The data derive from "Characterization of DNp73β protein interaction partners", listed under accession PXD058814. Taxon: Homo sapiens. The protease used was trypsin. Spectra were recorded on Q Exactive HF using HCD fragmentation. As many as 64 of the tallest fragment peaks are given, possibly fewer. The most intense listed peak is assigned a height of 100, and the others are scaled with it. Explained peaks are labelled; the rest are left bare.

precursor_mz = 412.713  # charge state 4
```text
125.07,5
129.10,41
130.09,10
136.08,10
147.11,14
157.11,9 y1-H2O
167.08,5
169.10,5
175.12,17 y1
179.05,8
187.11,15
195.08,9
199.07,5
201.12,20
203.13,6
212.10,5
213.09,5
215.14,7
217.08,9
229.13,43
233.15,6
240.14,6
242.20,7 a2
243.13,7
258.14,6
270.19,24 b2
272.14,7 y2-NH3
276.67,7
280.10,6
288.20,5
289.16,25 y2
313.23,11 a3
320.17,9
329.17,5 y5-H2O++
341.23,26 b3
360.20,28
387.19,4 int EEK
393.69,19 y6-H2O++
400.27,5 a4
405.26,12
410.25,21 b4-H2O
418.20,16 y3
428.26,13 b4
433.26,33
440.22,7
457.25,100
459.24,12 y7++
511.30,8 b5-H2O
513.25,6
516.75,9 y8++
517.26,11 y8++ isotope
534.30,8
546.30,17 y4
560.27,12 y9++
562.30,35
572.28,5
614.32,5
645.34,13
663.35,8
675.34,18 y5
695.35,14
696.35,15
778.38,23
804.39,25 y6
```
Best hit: RLASTSDIEEKENR (confidence 0.99)
PTMs: none
Calculated mass: 1646.8224 Da
Share of listed intensity explained: 35%
Backbone bonds with an ion: 12 of 13
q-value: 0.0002
Source protein: Protein phosphatase 1 regulatory subunit 12A (PPP1R12A, O14974)
Residues the ladder does not order: R1-L2
Looks chimeric with: RYIETDPANR [z=3] - b2 320.17, y3 360.20, b3 433.26, y4 457.25, b4 562.30, y5 572.28, b5 663.35, b6 778.38